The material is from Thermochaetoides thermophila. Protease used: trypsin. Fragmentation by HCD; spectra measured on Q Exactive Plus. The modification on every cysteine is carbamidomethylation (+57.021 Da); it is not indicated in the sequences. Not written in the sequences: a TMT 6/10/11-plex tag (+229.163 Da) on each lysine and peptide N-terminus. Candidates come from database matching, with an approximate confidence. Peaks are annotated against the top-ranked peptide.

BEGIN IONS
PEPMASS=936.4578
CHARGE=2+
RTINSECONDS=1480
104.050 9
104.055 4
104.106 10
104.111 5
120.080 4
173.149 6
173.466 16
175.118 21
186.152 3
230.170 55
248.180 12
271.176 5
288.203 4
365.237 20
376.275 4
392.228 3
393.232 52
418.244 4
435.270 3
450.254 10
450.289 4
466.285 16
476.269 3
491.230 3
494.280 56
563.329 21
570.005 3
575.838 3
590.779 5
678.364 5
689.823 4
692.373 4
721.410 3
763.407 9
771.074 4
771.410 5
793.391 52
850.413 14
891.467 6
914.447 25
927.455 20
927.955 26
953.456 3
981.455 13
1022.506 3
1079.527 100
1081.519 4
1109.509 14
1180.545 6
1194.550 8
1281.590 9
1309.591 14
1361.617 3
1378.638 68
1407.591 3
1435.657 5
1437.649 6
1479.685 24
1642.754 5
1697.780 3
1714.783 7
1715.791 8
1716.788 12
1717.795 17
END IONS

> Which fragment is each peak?
120.080 imm(F); 175.118 y1; 230.170 whole tag; 271.176 y2-NH3; 288.203 y2; 365.237 a1; 393.232 b1; 418.244 y3-NH3; 435.270 y3; 466.285 a2; 476.269 b2-H2O; 494.280 b2; 563.329 y4; 678.364 b4; 689.823 y12++; 692.373 y5; 763.407 y6; 793.391 b5; 850.413 b6; 891.467 y7; 927.455 prec-H2O++; 927.955 prec-H2O++ M+1; 953.456 a7; 981.455 b7; 1022.506 y8; 1079.527 y9; 1081.519 a8; 1109.509 b8; 1180.545 b9; 1194.550 y10; 1281.590 y11; 1309.591 b10; 1361.617 y12-NH3; 1378.638 y12; 1437.649 b11; 1479.685 y13

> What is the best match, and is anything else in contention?
YTPSN[Deamidated]GMQAEQFLR
Probability correct: 99%

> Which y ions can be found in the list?
y1, y2, y3, y4, y5, y6, y7, y8, y9, y10, y11, y12 and y13.